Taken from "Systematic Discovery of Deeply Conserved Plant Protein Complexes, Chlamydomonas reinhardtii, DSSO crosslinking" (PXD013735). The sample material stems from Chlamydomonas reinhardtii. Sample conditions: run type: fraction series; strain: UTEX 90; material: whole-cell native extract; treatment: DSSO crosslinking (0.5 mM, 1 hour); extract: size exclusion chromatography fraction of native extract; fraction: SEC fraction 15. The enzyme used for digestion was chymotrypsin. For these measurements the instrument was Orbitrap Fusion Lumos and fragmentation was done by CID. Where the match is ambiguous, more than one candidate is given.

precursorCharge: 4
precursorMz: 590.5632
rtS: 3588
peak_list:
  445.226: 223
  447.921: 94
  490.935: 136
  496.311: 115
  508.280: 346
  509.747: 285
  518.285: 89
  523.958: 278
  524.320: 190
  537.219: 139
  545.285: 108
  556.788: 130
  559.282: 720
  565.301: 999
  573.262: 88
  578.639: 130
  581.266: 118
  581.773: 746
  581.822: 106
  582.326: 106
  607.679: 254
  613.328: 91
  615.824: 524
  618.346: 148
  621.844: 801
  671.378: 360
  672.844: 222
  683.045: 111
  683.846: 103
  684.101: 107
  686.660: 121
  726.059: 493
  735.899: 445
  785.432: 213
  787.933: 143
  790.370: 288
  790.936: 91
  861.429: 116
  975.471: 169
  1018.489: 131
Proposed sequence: KATC[+57.0215]DTIVEVLNGGDATKPRTL
Assignment confidence: strong, 90%
Other contenders: none found
Modified residues: carbamidomethylation on C4 | Formula: C99H171N29O35S | Matched intensity: 62% | Bonds covered: 6 of 21 | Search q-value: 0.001 | Peptide ends: one end was not made by the enzyme
Fragment annotation:
y10++: 508.280
y11++: 565.301
y12++: 621.844
y13++: 671.378
y13+++: 447.921
y14++: 735.899
y14+++: 490.935
y15++: 785.432
y15+++: 523.958
b7: 790.370
b8++: 445.226
b9: 1018.489
b9++: 509.747
b10++: 559.282
b11++: 615.824
b12++: 672.844
y11-NH3++: 556.788
y12-NH3++: 613.328